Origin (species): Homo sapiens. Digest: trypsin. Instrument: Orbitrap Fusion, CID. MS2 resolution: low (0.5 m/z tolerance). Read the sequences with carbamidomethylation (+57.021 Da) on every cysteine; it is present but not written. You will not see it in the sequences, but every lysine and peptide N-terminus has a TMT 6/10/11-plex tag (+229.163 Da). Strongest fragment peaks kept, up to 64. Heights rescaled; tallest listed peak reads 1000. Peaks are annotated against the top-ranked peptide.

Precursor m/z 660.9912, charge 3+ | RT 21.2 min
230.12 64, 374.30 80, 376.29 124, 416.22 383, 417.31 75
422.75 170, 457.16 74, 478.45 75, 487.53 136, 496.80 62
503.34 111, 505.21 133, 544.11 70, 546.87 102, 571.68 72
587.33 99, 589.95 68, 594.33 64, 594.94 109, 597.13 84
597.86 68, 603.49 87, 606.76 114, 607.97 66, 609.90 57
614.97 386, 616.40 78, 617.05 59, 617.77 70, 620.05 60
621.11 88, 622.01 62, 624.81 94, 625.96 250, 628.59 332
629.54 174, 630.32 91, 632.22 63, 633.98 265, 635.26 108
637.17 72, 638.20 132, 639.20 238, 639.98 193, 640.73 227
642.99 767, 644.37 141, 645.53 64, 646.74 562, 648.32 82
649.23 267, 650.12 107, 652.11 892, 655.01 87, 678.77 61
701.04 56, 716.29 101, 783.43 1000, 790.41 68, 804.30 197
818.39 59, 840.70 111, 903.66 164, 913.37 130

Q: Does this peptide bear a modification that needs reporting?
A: None.

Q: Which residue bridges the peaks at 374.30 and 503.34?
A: The separation is 129.04, consistent with glutamate (E) at residue mass 129.04.

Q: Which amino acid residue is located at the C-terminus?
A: Arginine (R).

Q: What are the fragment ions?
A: 374.30 -> y3 | 503.34 -> y4 | 487.53 -> y8++ | 783.43 -> y14++ | 416.22 -> b2 | 544.11 -> b4 | 716.29 -> b6 | 505.21 -> b8++ | 804.30 -> b13++ | 587.33 -> a5 | 422.75 -> y10+++ or y7++ | 655.01 -> precursor-H2O+++ | 417.31 -> b2 isotope

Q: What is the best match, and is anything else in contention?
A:
1) ADGAATYEENRAEAQR [0.99]

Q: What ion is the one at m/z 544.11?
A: The signal at m/z 544.11 corresponds to b4, namely the first 4 residues (ADGA), charge 1+.

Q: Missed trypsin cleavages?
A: Missed sites: 1, after R11.